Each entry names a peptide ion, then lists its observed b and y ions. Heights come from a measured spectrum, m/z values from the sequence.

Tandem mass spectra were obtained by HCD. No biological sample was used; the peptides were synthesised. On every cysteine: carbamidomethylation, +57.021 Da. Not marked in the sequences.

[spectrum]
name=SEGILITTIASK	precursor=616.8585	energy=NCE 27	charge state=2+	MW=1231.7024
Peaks
147.113 1.00 "y1"
217.082 30.00 "b2"
234.145 3.00 "y2"
274.103 41.99 "b3"
305.182 6.00 "y3"
387.187 26.00 "b4"
418.266 3.00 "y4"
423.768 2.00 "y8^2"
500.271 12.00 "b5"
519.314 8.00 "y5"
613.356 4.00 "b6"
620.361 36.01 "y6"
733.445 50.98 "y7"
846.529 100.00 "y8"
959.614 6.00 "y9"
1016.635 48.00 "y10"

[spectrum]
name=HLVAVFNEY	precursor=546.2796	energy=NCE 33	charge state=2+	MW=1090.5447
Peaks
182.081 42.99 "y1"
251.150 38.99 "b2"
311.124 2.00 "y2"
334.200 1.00 "b6^2"
350.219 24.00 "b3"
421.256 62.01 "b4"
425.167 2.00 "y3"
455.743 4.00 "b8^2"
520.324 100.00 "b5"
667.393 35.01 "b6"
781.436 25.00 "b7"
910.478 11.00 "b8"

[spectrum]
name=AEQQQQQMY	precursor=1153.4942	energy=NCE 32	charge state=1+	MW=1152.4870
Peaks
182.081 23.07 "y1"
201.087 58.98 "b2"
313.122 28.20 "y2"
329.146 100.00 "b3"
457.204 82.03 "b4"
585.263 71.78 "b5"
713.321 41.02 "b6"
841.380 12.82 "b7"

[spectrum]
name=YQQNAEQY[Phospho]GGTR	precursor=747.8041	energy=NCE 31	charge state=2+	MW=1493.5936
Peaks
175.119 10.00 "y1"
276.167 5.00 "y2"
292.129 100.00 "b2"
333.188 8.00 "y3"
381.153 5.00 "y6^2"
390.210 42.99 "y4"
420.188 21.00 "b3"
445.674 3.00 "y7^2"
481.192 3.00 "y8^2"
534.231 8.00 "b4"
538.214 3.00 "y9^2"
602.243 14.00 "y10^2"
605.268 15.00 "b5"
633.239 49.00 "y5"
666.272 5.00 "y11^2"
734.310 3.00 "b6"
761.298 37.01 "y6"
890.340 36.01 "y7"
961.378 73.00 "y8"
1075.420 91.99 "y9"
1203.479 12.00 "y10"

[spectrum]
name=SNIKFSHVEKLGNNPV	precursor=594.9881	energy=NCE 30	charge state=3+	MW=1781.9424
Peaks
202.082 25.00 "b2"
215.139 100.00 "y2"
315.166 5.00 "b3"
329.182 3.00 "y3"
407.714 11.00 "b7^2"
443.261 3.00 "b4"
457.248 3.00 "b8^2"
485.272 1.00 "y9^2"
521.769 3.00 "b9^2"
553.801 1.00 "y10^2"
585.817 3.00 "b10^2"
590.330 3.00 "b5"
597.317 1.00 "y11^2"
613.330 1.00 "y6"
642.359 5.00 "b11^2"
670.852 9.00 "y12^2"
677.362 3.00 "b6"
727.891 18.99 "b13^2"
734.899 8.00 "y13^2"
741.425 3.00 "y7"
784.913 34.01 "b14^2"
791.441 6.00 "y14^2"
814.421 7.00 "b7"
870.468 7.00 "y8"
913.489 3.00 "b8"
969.536 4.00 "y9"
1042.532 3.00 "b9"

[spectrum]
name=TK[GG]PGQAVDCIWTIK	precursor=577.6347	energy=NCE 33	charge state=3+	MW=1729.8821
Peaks
147.113 16.00 "y1"
260.197 12.00 "y2"
313.666 10.00 "b5^2"
344.193 34.01 "b2"
349.185 9.00 "b6^2"
361.245 27.00 "y3"
398.719 1.00 "b7^2"
410.723 3.00 "y6^2"
456.233 2.00 "b8^2"
498.267 4.00 "b4"
547.324 41.99 "y4"
626.326 32.01 "b5"
660.408 21.00 "y5"
685.830 3.00 "b11^2"
694.356 9.00 "y12^2"
697.363 66.99 "b6"
796.431 4.00 "b7"
820.439 32.01 "y6"
911.458 3.00 "b8"
935.466 100.00 "y7"
1034.534 18.99 "y8"
1071.489 2.00 "b9"
1105.571 8.00 "y9"
1290.651 3.00 "y11"

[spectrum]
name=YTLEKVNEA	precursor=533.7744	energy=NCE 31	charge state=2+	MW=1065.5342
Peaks
219.098 3.33 "y2"
265.118 76.66 "b2"
333.140 6.67 "y3"
401.719 6.67 "y7^2"
432.209 5.00 "y4"
489.251 3.33 "b8^2"
507.245 6.67 "b4"
560.304 41.67 "y5"
635.340 3.33 "b5"
689.346 54.98 "y6"
734.408 8.33 "b6"
802.430 100.00 "y7"
848.451 8.33 "b7"
903.478 36.67 "y8"
977.494 3.33 "b8"

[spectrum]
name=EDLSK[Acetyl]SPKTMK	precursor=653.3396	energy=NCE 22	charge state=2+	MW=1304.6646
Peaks
147.113 22.00 "y1"
245.077 23.00 "b2"
278.153 8.00 "y2"
358.161 11.00 "b3"
379.201 12.00 "y3"
445.193 7.00 "b4"
474.763 17.00 "y8^2"
531.305 100.00 "y9^2"
588.818 17.00 "y10^2"
604.349 33.01 "y5"
615.298 11.00 "b5"
691.381 50.98 "y6"
702.330 8.00 "b6"
861.486 18.99 "y7"
927.478 3.00 "b8"
948.518 35.01 "y8"
1028.526 7.00 "b9"
1061.602 7.00 "y9"
1159.566 13.00 "b10"
1176.629 8.00 "y10"